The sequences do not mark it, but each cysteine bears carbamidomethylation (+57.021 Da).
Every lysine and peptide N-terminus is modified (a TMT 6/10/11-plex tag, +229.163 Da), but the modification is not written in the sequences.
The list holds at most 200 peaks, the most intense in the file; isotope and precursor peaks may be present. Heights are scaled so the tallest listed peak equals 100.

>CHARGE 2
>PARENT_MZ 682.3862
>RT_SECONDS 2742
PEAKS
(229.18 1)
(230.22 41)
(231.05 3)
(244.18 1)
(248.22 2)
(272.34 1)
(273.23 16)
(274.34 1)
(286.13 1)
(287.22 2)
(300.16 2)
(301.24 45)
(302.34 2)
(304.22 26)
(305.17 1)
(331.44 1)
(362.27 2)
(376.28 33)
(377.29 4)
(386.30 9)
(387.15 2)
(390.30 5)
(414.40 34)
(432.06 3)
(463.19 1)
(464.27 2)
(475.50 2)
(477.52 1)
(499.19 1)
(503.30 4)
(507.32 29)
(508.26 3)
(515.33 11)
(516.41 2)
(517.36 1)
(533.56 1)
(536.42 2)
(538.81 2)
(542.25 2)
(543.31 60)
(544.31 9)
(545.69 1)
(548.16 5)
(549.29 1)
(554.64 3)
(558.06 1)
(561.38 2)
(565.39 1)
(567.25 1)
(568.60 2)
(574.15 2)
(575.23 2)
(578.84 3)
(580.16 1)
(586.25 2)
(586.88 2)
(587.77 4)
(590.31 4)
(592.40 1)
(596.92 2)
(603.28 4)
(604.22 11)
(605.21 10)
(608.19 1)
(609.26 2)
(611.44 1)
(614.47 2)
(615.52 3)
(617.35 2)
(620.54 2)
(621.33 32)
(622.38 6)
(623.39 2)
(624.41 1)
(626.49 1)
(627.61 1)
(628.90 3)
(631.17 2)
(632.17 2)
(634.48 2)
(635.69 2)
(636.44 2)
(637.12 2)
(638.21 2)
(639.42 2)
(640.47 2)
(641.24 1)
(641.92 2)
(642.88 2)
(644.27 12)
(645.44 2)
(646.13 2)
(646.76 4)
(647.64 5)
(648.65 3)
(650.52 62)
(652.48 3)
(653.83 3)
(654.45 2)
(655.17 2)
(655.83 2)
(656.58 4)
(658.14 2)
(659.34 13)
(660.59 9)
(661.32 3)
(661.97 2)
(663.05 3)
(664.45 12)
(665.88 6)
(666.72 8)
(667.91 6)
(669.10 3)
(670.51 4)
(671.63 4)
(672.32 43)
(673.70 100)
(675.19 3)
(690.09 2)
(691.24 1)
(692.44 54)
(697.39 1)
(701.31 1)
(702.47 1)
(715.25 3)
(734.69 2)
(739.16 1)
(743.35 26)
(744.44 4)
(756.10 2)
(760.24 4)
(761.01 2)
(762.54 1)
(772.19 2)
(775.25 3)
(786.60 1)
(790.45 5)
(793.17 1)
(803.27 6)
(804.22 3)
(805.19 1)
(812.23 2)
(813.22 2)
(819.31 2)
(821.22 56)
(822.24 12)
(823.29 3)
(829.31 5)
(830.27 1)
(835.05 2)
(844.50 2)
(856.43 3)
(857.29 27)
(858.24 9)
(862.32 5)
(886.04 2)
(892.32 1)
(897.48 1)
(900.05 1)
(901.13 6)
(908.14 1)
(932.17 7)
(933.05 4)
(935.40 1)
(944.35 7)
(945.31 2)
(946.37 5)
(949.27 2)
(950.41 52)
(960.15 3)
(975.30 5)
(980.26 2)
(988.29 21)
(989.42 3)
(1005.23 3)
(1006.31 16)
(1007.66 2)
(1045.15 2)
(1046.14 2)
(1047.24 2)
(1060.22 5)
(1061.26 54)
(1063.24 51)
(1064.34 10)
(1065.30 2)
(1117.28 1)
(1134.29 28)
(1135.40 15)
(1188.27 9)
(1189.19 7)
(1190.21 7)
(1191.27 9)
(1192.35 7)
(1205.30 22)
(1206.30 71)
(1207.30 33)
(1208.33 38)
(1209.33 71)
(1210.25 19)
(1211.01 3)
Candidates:
1) ALEEANMK, 0.99
Monoisotopic mass: 1362.7583 Da
Share of listed intensity explained: 45%
Backbone bonds with an ion: 7 of 7
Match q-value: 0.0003
Precursor neutral mass: 1362.758 Da
Explained peaks:
673.70,precursor-H2O 2+
543.31,b3
821.22,y5
692.44,y4
950.41,y6
1063.24,y7
301.24,b1
672.32,b4
414.40,b2
376.28,y1
621.33,y3
507.32,y2
857.29,b6
743.35,b5
988.29,b7
273.23,a1
822.24,y5 M+1
604.22,y3-NH3
515.33,a3
1064.34,y7 M+1
386.30,a2
858.24,b6 M+1
544.31,b3 M+1
622.38,y3 M+1
603.28,y3-H2O
744.44,b5 M+1
377.29,y1 M+1
508.26,y2 M+1
989.42,b7 M+1

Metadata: The sample material stems from Homo sapiens. Experimental condition: run type: fraction series; material: hiPSC-derived pancreatic endocrine cells and adult pancreatic islets (mixed in TMT pool); extract: basic pH reversed-phase peptide fraction. Digested with trypsin. Acquired on Orbitrap Fusion with CID. Fragments were measured at unit resolution, so match them within 0.5 m/z.